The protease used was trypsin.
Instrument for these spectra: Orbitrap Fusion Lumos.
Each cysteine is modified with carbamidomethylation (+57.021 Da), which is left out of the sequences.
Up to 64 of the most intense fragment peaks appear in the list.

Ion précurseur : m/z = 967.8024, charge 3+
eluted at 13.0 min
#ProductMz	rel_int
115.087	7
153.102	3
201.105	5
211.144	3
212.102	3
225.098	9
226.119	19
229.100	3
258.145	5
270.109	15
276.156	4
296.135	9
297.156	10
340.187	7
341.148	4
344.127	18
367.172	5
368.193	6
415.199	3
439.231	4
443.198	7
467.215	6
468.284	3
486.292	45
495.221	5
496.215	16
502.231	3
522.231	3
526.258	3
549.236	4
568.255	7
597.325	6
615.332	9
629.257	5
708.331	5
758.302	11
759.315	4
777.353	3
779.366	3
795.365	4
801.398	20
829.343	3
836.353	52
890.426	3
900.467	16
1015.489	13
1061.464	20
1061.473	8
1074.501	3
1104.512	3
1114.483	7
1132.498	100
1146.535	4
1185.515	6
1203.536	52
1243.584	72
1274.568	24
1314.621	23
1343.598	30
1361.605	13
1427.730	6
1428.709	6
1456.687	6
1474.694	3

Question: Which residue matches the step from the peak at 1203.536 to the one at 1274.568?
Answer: Delta = 71.032; match: alanine (A) (residue mass 71.037).

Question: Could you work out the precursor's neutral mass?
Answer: Take the m/z, subtract 1.00728, multiply what remains by 3, and you get 2900.385 Da.

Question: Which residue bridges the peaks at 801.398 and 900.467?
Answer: The match is valine (V): gap 99.069, residue mass 99.068.

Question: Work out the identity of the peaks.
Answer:
* 276.156 = y(2)
* 486.292 = y(4)
* 615.332 = y(5)
* 801.398 = y(7)
* 900.467 = y(8)
* 1015.489 = y(9)
* 1146.535 = y(10)
* 1243.584 = y(11)
* 1314.621 = y(12)
* 225.098 = b(2)
* 296.135 = b(3)
* 367.172 = b(4)
* 496.215 = b(5)
* 836.353 = b(9)
* 1061.464 = b(11)
* 1132.498 = b(12)
* 1203.536 = b(13)
* 1274.568 = b(14)
* 1361.605 = b(15)
* 1474.694 = b(16)
* 258.145 = y(2)-18
* 468.284 = y(4)-18
* 597.325 = y(5)-18
* 549.236 = b(6)-18
* 522.231 = b(11)-18^2
* 1114.483 = b(12)-18
* 1343.598 = b(15)-18
* 1456.687 = b(16)-18
* 1104.512 = a(12)
* 201.105 = internal-PM-28
* 211.144 = internal-PL
* 226.119 = internal-PQ
* 229.100 = internal-PM
* 270.109 = internal-PGD
* 297.156 = internal-PQA
* 340.187 = internal-EPL
* 341.148 = internal-DPQ
* 344.127 = internal-PMD
* 368.193 = internal-PQAA
* 439.231 = internal-PQAAA
* 443.198 = internal-PMDV
* 495.221 = internal-PGDPQ
* 526.258 = internal-PQAAAS
* 629.257 = internal-PMDVGE

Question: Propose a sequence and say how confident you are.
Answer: SHAAEAPGDPQAAASLLAPMDVGEEPLEK
Reliability: 99%